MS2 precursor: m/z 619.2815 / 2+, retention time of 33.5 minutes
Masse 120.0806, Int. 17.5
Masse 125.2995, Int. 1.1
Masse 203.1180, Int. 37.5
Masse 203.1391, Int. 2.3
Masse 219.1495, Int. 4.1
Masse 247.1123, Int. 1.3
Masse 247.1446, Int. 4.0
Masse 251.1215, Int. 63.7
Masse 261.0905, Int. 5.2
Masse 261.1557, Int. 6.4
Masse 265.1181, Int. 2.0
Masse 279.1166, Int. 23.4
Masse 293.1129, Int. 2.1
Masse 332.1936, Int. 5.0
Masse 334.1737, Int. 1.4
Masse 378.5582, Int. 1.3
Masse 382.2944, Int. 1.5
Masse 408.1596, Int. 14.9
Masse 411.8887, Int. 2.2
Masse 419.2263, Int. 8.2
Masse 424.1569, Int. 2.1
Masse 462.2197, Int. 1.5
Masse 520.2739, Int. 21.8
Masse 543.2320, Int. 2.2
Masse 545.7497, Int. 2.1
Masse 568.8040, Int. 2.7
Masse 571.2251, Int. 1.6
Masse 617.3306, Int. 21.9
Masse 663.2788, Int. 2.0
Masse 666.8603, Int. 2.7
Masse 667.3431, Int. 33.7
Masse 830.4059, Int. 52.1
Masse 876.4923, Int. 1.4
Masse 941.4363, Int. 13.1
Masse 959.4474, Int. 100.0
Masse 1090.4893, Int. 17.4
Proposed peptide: FMEYFTSAGGK
Match confidence: firm, 99%
Close rivals: n/a
PTMs: none
Formula: C57H80N12O17S
Cleavages seen: 8 of 10
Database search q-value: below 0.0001
Protein's organism: Ferrimicrobium acidiphilum
Precursor neutral mass: 1236.548 Da
Peptide ends: one end was not made by the enzyme
Order not fixed by the main ion series: G9-K11
Fragment ions: y3 = 261.1557; y4 = 332.1936; y5 = 419.2263; y6 = 520.2739; y7 = 667.3431; y7++ = 334.1737; y8 = 830.4059; y9 = 959.4474; y10 = 1090.4893; y10++ = 545.7497; b2 = 279.1166; b3 = 408.1596; b4 = 571.2251; y9-H2O = 941.4363; a2 = 251.1215; a4 = 543.2320; internal-ME = 261.0905; internal-EY-CO = 265.1181; internal-EY = 293.1129; internal-MEY = 424.1569; imm(F) = 120.0806

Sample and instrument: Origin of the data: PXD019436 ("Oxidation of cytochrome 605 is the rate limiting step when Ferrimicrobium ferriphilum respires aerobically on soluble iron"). Biological source: Ferrimicrobium acidiphilum DSM 19497. Digestion of the proteins employed trypsin. How were the spectra acquired? On Orbitrap Fusion, using HCD.